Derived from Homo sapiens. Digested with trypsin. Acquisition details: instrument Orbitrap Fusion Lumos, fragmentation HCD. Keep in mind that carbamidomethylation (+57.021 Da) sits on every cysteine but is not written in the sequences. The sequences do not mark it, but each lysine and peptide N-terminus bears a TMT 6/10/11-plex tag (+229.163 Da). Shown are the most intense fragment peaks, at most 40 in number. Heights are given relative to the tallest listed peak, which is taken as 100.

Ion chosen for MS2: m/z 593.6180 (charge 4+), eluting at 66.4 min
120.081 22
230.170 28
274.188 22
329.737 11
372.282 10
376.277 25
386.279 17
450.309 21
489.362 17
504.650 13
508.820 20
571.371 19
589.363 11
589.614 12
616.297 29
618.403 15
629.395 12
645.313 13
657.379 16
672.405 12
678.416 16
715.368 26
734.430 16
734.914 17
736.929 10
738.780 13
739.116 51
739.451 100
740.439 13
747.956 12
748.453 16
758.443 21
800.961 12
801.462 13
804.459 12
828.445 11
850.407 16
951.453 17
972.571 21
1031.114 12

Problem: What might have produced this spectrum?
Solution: KALQLEVDRLEELK - 99%

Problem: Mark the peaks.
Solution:
  230.170 tag ion
  376.277 y1
  450.309 b4^2
  508.820 y6^2
  571.371 b6^2
  386.279 b3^2
  489.362 y2
  748.453 b9-17^2 M+1
  678.416 b8^2
  618.403 y3
  801.462 y11^2 M+1
  504.650 b9^3
  747.956 b9-17^2
  800.961 y11^2
  589.614 precursor-17^4 M+1
  589.363 precursor-17^4
  329.737 b2^2
  736.929 y10^2

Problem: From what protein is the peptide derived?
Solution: Protein regulator of cytokinesis 1 (PRC1, O43663), residues 273 to 286.